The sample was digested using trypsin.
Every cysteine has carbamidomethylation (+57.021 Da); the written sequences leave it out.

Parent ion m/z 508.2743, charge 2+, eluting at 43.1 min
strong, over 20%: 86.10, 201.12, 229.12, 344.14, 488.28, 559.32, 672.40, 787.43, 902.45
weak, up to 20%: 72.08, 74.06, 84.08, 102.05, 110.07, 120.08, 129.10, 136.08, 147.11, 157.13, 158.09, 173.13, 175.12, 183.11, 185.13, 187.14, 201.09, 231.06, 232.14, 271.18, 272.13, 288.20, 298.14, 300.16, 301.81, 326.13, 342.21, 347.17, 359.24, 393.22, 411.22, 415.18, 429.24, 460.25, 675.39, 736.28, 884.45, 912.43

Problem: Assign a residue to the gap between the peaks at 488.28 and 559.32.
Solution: Observed difference: 71.04. Matching residue: alanine (A). Residue mass: 71.04.

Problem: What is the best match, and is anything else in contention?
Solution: LDDLAEAIR
Chance of being right: 99%
Close rivals: nothing close

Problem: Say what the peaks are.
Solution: 86.10 (immonium L/I); 559.32 (y5); 787.43 (y7); 344.14 (b3); 201.12 (a2); 902.45 (y8); 488.28 (y4); 229.12 (b2); 672.40 (y6); 359.24 (y3); 175.12 (y1); 157.13 (internal LA-CO); 288.20 (y2); 415.18 (internal DDLA); 185.13 (internal LA); 326.13 (b3-H2O); 158.09 (y1-NH3); 272.13 (internal AEA); 300.16 (internal DLA); 271.18 (y2-NH3); 201.09 (internal AE); 231.06 (internal DD); 342.21 (y3-NH3); 884.45 (y8-H2O); 102.05 (immonium E)

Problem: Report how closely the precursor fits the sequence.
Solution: The theoretical value, m/z 508.2746, yields a relative error of -0.5 ppm.

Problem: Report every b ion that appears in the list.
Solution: b2 and b3.